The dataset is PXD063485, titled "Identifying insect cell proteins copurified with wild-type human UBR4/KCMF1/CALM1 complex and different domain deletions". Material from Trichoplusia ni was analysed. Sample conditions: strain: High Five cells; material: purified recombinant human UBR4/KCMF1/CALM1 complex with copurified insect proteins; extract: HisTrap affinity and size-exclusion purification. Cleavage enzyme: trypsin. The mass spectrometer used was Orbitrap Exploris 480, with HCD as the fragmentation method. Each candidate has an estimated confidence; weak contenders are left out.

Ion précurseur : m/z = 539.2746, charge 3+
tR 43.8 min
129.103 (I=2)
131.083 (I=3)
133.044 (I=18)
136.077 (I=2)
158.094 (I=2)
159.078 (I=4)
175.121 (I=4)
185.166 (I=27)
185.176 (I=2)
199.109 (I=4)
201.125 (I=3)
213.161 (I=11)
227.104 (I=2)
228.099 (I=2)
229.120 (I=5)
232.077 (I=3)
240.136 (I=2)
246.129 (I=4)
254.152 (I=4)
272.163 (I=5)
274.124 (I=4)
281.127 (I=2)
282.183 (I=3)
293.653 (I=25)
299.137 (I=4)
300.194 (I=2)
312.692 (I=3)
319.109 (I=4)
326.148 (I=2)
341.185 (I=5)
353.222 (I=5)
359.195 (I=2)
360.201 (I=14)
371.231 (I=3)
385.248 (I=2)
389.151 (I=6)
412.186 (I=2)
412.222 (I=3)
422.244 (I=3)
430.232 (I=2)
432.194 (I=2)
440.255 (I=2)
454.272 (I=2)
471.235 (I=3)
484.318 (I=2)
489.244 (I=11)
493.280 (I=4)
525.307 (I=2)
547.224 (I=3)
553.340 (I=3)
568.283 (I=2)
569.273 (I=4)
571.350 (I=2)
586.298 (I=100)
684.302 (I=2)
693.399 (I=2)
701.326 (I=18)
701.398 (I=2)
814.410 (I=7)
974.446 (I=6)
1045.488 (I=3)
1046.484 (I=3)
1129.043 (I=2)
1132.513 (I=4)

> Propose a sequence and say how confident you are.
LVSALSAC[+57.0215]LDPEGQR
Probability correct: 99%

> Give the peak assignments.
int(SA-CO) (131.083); immonium C(cam) (133.044); y1-NH3 (158.094); int(SA) (159.078); y1 (175.121); a2 (185.166); int(PE-CO) (199.109); int(LS) (201.125); b2 (213.161); int(PE) (227.104); int(LD) (229.120); int(AC[+57.0215]) (232.077); int(C[+57.0215]L-CO) (246.129); int(SAL-H2O) (254.152); int(SAL) (272.163); int(C[+57.0215]L) (274.124); b3-H2O (282.183); y5²⁺ (293.653); b3 (300.194); int(SAC[+57.0215]) (319.109); b4-H2O (353.222); int(SALS) (359.195); y3 (360.201); b4 (371.231); int(C[+57.0215]LD) (389.151); int(PEGQ) (412.186); int(LSAC[+57.0215]) (432.194); y4-H2O (471.235); b5 (484.318); y4 (489.244); b6-H2O (553.340); y5-H2O (568.283); y5-NH3 (569.273); b6 (571.350); y5 (586.298); y6-NH3 (684.302); y6 (701.326); y7 (814.410); y8 (974.446); y9 (1045.488); y9 isotope (1046.484); y10 (1132.513)